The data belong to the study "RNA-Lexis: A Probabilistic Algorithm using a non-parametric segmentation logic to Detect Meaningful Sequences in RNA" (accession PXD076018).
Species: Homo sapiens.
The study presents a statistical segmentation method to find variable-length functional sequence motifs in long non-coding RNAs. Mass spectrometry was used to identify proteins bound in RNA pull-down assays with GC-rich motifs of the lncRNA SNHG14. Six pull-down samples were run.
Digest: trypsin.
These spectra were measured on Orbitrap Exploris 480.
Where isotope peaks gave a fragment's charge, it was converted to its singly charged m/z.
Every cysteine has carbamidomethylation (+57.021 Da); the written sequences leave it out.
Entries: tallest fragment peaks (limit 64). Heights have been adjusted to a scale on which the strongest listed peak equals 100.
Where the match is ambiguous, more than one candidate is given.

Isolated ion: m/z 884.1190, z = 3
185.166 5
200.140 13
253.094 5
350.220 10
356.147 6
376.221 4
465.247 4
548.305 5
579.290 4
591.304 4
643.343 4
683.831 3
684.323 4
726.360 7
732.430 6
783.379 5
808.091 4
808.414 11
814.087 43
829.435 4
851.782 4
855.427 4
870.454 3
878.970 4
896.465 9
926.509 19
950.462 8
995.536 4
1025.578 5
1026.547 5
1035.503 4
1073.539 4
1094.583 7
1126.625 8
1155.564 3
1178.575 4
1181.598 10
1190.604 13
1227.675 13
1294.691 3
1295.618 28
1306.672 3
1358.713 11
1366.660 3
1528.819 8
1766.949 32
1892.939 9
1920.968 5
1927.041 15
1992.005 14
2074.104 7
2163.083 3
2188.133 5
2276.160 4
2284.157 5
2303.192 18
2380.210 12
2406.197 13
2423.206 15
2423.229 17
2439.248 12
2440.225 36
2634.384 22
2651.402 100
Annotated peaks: y(8) 950.46, y(10) 1178.58, y(11) 1306.67, y(16) 1892.94, y(17) 1992.01, y(20) 2380.21, y(20)++ 1190.60, b(18) 2163.08, y(20)-H2O++ 1181.60, b(18)-NH3++ 1073.54
Sequence: (+43.01)-NLPYKVTQDELKEVFEDAAEIR [long shot, 35%]; alternatively something else [likely, 65%]
Neutral mass: 2649.335 Da